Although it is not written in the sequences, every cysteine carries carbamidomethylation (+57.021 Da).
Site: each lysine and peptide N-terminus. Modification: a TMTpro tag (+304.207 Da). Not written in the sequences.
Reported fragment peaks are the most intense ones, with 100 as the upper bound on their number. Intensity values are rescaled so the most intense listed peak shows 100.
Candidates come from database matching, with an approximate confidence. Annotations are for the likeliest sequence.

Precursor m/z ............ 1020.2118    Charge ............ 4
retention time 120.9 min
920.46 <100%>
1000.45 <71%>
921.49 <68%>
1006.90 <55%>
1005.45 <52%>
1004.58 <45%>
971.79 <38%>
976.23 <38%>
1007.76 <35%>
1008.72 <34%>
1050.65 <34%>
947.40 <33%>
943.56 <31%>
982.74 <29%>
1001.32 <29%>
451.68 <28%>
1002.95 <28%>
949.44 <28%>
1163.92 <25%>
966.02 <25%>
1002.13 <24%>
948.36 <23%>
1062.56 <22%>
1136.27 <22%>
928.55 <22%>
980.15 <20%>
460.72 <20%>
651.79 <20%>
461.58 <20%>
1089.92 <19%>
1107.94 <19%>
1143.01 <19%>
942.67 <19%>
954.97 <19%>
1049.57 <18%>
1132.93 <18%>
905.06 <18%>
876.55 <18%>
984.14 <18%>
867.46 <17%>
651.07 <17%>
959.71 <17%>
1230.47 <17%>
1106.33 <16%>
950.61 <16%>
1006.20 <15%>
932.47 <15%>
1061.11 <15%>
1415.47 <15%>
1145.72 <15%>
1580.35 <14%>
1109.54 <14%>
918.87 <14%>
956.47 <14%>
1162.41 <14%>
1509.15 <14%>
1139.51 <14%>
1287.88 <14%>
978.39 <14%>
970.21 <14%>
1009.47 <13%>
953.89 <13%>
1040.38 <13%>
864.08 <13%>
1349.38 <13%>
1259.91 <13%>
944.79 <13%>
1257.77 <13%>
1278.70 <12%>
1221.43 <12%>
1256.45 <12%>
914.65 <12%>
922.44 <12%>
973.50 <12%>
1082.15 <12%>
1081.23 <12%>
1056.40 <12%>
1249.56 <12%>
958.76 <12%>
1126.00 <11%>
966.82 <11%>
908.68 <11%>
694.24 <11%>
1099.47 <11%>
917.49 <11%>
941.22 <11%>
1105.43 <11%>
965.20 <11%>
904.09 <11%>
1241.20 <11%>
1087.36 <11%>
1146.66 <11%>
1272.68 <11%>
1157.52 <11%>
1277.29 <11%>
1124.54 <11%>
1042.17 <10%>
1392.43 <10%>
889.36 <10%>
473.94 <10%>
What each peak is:
694.24	y(3)
920.46	y(5)
921.49	y(5) iso1
947.40	b(6)
948.36	b(6) iso1
1049.57	y(6)
1056.40	b(16) 2+
1062.56	b(7)
1106.33	y(16) 2+
1136.27	b(18)-H3PO4 2+
1249.56	y(8)
1287.88	y(19) 2+
Candidate peptides: {"DTVNNVDTSS[Phospho]SDFTMLQEMEEASLEPENEK": 0.30, "DTVNNVDTS[Phospho]SSDFTMLQEMEEASLEPENEK": 0.20, "DTVNNVDTSSS[Phospho]DFTMLQEMEEASLEPENEK": 0.20, "DTVNNVDTSSSDFT[Phospho]MLQEMEEASLEPENEK": 0.10, "something else": 0.20}
Localization is not certain.
Protein: Scaffold attachment factor B1 (Safb, D3YXK2); Position in protein: 187-216; Species: Mus musculus; Measured neutral mass: 4076.818 Da

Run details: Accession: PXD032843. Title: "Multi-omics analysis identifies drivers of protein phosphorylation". The specimen is from Mus musculus. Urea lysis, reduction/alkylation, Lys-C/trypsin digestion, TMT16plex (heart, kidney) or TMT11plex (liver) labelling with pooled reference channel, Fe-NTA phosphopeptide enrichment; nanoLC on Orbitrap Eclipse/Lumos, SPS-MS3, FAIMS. Protein cleavage by trypsin. Fragmentation method: CID. The fragment scans are low resolution (about ±0.5 m/z).